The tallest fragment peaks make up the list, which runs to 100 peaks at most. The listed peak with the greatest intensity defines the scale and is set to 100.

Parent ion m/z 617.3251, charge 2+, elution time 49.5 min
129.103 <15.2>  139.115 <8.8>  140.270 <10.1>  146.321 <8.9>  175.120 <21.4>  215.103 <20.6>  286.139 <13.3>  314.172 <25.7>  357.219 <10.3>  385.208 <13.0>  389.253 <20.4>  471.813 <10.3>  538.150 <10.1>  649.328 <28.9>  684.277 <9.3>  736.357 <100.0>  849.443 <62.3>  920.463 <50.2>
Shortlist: {"VDVAISTSAQSR": 0.99}
Formula: C50H88N16O20; Calculated monoisotopic mass: 1232.6361 Da; Bonds covered: 6 of 11; Protein: COMM domain-containing protein 5 (Commd5, Q8R395); Protein positions: 159-170; Taxon: Mus musculus; Precursor neutral mass: 1232.636 Da; Order taken from the database: V1-D2, T7-S11
Marked peaks: 175.120 = y1; 649.328 = y6; 736.357 = y7; 849.443 = y8; 215.103 = b2; 314.172 = b3; 385.208 = b4; 286.139 = int DVA

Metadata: The sample was obtained from Mus musculus. Peptides were generated by digestion with trypsin. Data were collected with HCD fragmentation on Orbitrap Exploris 480.